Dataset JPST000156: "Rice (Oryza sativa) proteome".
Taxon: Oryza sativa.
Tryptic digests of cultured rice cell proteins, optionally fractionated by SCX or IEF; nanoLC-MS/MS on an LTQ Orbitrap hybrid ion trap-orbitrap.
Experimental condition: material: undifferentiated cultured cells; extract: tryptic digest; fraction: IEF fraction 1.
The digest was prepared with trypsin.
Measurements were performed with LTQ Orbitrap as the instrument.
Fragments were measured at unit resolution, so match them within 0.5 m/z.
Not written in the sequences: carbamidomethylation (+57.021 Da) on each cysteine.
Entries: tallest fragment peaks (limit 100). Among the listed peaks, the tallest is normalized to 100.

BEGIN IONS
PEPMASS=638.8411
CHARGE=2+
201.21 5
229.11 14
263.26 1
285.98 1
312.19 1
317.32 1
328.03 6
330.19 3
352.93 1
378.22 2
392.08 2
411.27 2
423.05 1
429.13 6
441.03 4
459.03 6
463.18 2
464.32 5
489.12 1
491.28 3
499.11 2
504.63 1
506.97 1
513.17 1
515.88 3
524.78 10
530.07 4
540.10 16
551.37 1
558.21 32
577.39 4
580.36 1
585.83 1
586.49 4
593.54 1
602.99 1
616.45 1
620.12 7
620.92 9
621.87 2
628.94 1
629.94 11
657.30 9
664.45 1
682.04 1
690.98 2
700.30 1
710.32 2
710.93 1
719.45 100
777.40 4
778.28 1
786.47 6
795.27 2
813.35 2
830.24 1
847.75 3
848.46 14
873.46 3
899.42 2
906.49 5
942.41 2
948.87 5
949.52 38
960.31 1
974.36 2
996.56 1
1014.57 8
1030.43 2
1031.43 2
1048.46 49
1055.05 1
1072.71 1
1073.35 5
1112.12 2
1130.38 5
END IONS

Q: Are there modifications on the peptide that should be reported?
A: None to report.

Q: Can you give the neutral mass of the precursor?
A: 1275.668 Da, where the mass equals 2 times (m/z − 1.00728).

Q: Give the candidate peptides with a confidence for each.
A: VEVTEPASFAVK
Match probability: 99%

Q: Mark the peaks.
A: y4 = 464.32, y7 = 719.45, y8 = 848.46, y9 = 949.52, y10 = 1048.46, y10++ = 524.78, b2 = 229.11, b3 = 328.03, b4 = 429.13, b5 = 558.21, b11 = 1130.38, b5-H2O = 540.10, a2 = 201.21, precursor-H2O++ = 629.94

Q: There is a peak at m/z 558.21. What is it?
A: m/z 558.21, ion b5, the first 5 residues (VEVTE), charge 1+.

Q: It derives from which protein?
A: Os05g0244600 protein (Os05g0244600, Q0DJP7), residues 147 to 158 (not unique: other genes encoding it, 1).

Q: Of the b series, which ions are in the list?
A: b2, b3, b4, b5 and b11.